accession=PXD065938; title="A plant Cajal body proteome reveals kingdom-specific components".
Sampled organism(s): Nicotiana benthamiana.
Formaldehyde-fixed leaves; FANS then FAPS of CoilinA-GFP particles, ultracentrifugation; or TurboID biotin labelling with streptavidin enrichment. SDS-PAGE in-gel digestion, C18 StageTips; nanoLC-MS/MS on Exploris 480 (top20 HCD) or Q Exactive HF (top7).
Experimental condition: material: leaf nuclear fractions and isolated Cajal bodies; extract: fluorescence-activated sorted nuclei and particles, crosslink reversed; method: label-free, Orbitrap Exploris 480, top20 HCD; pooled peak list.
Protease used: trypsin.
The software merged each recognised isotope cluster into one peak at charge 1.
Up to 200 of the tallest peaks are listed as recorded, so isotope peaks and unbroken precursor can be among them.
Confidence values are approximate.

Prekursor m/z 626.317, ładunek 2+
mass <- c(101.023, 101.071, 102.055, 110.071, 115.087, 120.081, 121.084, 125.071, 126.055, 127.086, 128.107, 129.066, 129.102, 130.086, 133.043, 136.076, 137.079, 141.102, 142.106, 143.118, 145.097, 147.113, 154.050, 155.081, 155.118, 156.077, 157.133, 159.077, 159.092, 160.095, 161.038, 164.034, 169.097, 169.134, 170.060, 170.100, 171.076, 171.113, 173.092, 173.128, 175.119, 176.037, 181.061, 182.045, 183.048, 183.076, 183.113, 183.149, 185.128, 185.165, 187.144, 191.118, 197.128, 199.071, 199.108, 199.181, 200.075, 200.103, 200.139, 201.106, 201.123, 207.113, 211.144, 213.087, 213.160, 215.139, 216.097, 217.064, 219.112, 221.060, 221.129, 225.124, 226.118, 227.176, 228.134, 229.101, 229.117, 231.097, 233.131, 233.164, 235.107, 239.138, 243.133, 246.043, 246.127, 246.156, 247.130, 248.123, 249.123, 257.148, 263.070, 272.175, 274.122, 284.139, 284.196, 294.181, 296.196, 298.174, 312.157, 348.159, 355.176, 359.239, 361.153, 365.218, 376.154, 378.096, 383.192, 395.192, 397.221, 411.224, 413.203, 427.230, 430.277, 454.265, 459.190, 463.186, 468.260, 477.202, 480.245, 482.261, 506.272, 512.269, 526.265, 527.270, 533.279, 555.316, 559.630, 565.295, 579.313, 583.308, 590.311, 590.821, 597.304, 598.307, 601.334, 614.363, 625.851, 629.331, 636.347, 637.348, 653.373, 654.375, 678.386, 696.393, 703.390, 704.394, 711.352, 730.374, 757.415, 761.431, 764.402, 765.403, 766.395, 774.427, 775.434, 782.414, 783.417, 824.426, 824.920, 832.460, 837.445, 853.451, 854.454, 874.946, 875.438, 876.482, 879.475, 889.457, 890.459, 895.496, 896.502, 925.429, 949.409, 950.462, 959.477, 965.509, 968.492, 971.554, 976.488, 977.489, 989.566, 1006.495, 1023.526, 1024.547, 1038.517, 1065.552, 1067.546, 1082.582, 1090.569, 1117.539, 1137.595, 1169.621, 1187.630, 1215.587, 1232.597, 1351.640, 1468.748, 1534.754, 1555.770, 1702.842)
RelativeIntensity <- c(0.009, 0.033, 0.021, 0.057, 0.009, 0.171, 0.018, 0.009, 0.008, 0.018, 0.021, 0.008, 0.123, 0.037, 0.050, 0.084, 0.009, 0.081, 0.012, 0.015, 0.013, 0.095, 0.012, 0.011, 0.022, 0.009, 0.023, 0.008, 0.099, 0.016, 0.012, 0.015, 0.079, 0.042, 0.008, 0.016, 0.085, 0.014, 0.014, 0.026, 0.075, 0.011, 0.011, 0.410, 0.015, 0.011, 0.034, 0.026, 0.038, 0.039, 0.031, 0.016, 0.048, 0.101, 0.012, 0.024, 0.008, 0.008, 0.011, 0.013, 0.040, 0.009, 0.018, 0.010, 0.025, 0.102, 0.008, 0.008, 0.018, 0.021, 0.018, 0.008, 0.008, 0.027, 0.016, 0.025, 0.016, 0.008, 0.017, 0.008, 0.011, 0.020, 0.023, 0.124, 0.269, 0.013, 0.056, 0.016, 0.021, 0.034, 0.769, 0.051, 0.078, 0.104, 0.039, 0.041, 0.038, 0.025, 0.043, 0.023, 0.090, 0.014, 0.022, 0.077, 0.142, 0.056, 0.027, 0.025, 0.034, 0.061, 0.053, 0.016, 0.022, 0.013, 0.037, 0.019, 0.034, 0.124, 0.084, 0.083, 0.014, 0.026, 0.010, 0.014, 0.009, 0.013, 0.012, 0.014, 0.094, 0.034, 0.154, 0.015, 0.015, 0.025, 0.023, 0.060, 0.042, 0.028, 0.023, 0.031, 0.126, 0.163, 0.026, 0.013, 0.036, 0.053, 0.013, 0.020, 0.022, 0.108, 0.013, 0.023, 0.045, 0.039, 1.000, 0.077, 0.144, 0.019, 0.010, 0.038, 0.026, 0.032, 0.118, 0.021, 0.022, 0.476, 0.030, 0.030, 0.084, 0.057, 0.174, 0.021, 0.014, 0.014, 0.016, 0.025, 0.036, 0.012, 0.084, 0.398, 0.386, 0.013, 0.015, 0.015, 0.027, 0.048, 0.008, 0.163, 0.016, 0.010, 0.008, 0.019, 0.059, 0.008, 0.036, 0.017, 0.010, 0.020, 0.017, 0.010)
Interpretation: DM[Oxidation]ITPVVDAFK
P(correct): 99%
Calculated mass: 1250.6217 Da; Share of listed intensity explained: 39%; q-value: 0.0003; Order taken from the database: D1-M2
Fragment matches: y7 at 775.434, b2 at 263.070, y8 at 876.482, y9 at 989.566, immonium F at 120.081, b3 at 376.154, b4 at 477.202, y1-H2O at 129.102, b2-CH4SO at 199.071, y1 at 147.113, y5 at 579.313, y4 at 480.245, int. PVVDA at 482.261, y3 at 365.218, int. PVVD at 411.224, b4-CH4SO at 413.203, b3-CH4SO at 312.157, y2 at 294.181, int. PVV at 296.196, y1-NH3 at 130.086, b4-H2O at 459.190, int. PVVDAF at 629.331, y6 at 678.386, int. TPV at 298.174, a3 at 348.159, immonium F+i at 121.084, y9-H2O at 971.554, b2-CH4SO+i at 200.075